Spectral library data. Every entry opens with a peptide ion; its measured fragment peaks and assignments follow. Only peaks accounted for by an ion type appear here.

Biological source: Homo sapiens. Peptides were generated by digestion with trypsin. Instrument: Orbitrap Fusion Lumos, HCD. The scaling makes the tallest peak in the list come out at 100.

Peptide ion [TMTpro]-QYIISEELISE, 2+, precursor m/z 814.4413
136.08 | 6 <Imm-Y>
148.06 | 4 <y(1)>
183.11 | 3 <IS-H2O internal>
201.12 | 8 <IS internal>
217.08 | 16 <y(2)-H2O>
231.10 | 3 <EE-CO internal>
235.09 | 14 <y(2)>
259.09 | 7 <EE internal>
305.21 | 5 <whole tag>
328.12 | 4 <SEE-H2O internal>
346.12 | 14 <SEE internal>
433.27 | 21 <b(1)>
459.21 | 5 <ISEE internal>
596.34 | 49 <b(2)>
681.42 | 6 <a(3)>
709.42 | 100 <b(3)>
822.51 | 54 <b(4)>
891.53 | 14 <b(5)-H2O>
909.54 | 14 <b(5)>
1020.58 | 9 <b(6)-H2O>
1038.58 | 16 <b(6)>
1167.62 | 39 <b(7)>
Confidence: very strong, 99%

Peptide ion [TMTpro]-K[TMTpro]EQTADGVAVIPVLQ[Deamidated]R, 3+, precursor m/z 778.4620
175.12 | 55 <y(1)>
613.36 | 57 <y(5)>
641.37 | 49 <b(6)²⁺>
669.88 | 30 <b(7)²⁺>
670.37 | 31 <y(13)²⁺>
754.94 | 47 <b(9)²⁺>
755.44 | 53 <b(9)²⁺ M+1>
896.56 | 55 <y(8)>
1052.65 | 100 <y(10)>
1167.67 | 35 <y(11)>
Confidence: strong, 95%

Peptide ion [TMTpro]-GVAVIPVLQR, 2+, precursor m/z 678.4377
175.12 | 44 <y(1)>
362.24 | 42 <b(1)>
532.35 | 45 <b(3)>
631.41 | 48 <b(4)>
725.47 | 47 <y(6)>
744.50 | 100 <b(5)>
Confidence: very strong, 99%